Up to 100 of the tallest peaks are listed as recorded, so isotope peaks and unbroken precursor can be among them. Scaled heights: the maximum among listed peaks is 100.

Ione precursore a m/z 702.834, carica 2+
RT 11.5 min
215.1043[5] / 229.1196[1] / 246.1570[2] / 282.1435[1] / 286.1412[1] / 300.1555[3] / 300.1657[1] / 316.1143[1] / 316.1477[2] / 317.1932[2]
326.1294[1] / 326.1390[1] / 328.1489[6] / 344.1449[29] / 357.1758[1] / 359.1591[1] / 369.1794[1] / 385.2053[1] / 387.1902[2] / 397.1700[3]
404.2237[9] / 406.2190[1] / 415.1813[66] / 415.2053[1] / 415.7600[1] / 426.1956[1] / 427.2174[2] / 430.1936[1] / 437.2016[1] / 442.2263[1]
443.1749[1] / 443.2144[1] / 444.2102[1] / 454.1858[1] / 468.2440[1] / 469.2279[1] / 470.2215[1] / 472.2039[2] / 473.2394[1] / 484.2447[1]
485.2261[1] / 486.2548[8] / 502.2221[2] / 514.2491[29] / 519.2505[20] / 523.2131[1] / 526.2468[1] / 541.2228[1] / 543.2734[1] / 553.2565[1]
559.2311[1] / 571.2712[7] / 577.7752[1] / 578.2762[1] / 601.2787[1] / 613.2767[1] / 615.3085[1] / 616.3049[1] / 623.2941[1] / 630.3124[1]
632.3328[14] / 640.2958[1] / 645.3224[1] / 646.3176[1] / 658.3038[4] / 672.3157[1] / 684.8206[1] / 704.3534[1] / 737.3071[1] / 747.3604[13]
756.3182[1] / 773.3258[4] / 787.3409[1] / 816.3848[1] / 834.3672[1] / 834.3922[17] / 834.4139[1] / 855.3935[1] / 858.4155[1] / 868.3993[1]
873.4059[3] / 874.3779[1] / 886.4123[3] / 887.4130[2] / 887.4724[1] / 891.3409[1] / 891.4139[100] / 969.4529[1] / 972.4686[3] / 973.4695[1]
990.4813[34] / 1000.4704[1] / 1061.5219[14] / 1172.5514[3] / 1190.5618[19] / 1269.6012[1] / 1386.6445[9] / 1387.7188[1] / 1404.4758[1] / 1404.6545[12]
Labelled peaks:
  246.1570 y2
  317.1932 y3
  404.2237 y4
  519.2505 y5
  632.3328 y6
  747.3604 y7
  834.3922 y8
  891.4139 y9
  990.4813 y10
  1061.5219 y11
  1190.5618 y12
  645.3224 y13++
  215.1043 b2
  344.1449 b3
  415.1813 b4
  514.2491 b5
  571.2712 b6
  658.3038 b7
  773.3258 b8
  886.4123 b9
  300.1657 y3-NH3
  502.2221 y5-NH3
  615.3085 y6-NH3
  816.3848 y8-H2O
  873.4059 y9-H2O
  437.2016 y9-H2O++
  972.4686 y10-H2O
  1172.5514 y12-H2O
  397.1700 b4-H2O
  553.2565 b6-H2O
  640.2958 b7-H2O
  868.3993 b9-H2O
  316.1477 a3
  486.2548 a5
  543.2734 a6
  858.4155 a9
  1404.6545 precursor
  229.1196 VE internal
  282.1435 VEA-H2O internal
  300.1555 VEA internal
  357.1758 EAVG internal
  887.4130 b9 isotope
  973.4695 y10-H2O isotope
Match: DVEAVGSDIN(+0.98)SAAR
Probability: 0.99
Other contenders: n/a
Molecular formula: C56H93N17O25
Monoisotopic mass: 1403.6529 Da
Explained intensity: 88%
Bond coverage: 12 of 13
Taxon: Akkermansia muciniphila
Precursor neutral mass: 1403.653 Da
Stretches of unproven order: A13-R14

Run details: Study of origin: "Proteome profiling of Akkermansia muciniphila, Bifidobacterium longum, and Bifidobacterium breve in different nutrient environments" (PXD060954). The specimen is from Akkermansia muciniphila ATCC BAA-835. Sample details: strain: ATCC BAA-835; treatment: monoculture; medium: BHI base medium; material: cell pellet; time: 24 h. Digested with trypsin. For these measurements the instrument was timsTOF Pro.